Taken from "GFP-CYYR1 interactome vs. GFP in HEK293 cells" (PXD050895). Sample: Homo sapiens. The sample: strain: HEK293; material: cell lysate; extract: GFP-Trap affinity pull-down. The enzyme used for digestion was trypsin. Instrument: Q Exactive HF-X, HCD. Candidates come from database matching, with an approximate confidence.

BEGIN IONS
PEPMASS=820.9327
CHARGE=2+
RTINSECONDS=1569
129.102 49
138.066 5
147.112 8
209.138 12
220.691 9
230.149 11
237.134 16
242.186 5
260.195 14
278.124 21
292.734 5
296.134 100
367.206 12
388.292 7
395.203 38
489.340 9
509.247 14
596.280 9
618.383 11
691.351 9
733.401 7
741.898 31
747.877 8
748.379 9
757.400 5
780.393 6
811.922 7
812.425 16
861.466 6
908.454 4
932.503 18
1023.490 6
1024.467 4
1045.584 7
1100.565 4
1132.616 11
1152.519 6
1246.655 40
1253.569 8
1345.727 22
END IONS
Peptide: SAHVNSLAQDETKLK
Conf.: 0.99
Formula: C69H117N21O25
Calculated mass: 1639.8529 Da
Precursor mass error: -1.3 ppm
Matched intensity: 93%
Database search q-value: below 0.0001
Species: Homo sapiens
Precursor neutral mass: 1639.851 Da
Stretches of unproven order: S1-A2
Ions assigned: y1-H2O 129.102; y1 147.112; int. HV-CO 209.138; int. TK 230.149; int. HV 237.134; y2-H2O 242.186; y2 260.195; b3-H2O 278.124; b3 296.134; a4 367.206; y3 388.292; b4 395.203; y4 489.340; b5 509.247; b6 596.280; y5 618.383; y6 733.401; y13 2+ 741.898; b14 2+ 747.877; b14 2+ isotope 748.379; b8 780.393; prec-H2O 2+ 811.922; prec-NH3 2+ 812.425; y7 861.466; b9 908.454; y8 932.503; b10 1023.490; y9 1045.584; y10 1132.616; b11 1152.519; y11 1246.655; b12 1253.569; y12 1345.727